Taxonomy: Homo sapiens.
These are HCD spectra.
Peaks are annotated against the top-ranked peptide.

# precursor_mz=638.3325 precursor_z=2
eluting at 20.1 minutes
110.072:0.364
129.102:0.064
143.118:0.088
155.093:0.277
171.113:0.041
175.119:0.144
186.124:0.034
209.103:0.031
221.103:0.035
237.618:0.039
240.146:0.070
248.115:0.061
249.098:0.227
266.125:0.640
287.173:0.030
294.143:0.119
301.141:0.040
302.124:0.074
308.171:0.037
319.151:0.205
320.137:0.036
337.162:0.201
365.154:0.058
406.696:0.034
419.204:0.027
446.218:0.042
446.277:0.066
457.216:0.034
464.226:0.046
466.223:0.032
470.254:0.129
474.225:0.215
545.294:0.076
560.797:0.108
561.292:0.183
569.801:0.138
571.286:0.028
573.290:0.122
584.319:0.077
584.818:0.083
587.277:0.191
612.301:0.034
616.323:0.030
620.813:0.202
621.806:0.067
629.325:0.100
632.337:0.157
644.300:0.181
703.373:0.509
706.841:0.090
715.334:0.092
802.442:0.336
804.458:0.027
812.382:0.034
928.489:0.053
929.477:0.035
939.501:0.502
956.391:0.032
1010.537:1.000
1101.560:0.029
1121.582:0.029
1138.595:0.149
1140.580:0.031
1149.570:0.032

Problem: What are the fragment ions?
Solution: 175.119 -> y1; 446.277 -> y4; 632.337 -> y6; 703.373 -> y7; 802.442 -> y8; 939.501 -> y9; 470.254 -> y9++; 1010.537 -> y10; 1138.595 -> y11; 569.801 -> y11++; 266.125 -> b2; 337.162 -> b3; 474.225 -> b4; 573.290 -> b5; 466.223 -> b9++; 560.797 -> y11-H2O++; 561.292 -> y11-NH3++; 248.115 -> b2-H2O; 249.098 -> b2-NH3; 319.151 -> b3-H2O; 320.137 -> b3-NH3; 812.382 -> b8-H2O; 406.696 -> b8-H2O++; 457.216 -> b9-H2O++; 545.294 -> a5; 629.325 -> parent-H2O++; 143.118 -> internal VA-CO; 171.113 -> internal VA; 209.103 -> internal AH; 308.171 -> internal AHV; 110.072 -> Imm-H

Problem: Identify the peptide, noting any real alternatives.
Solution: HQAHVAGETVAR, probability 0.99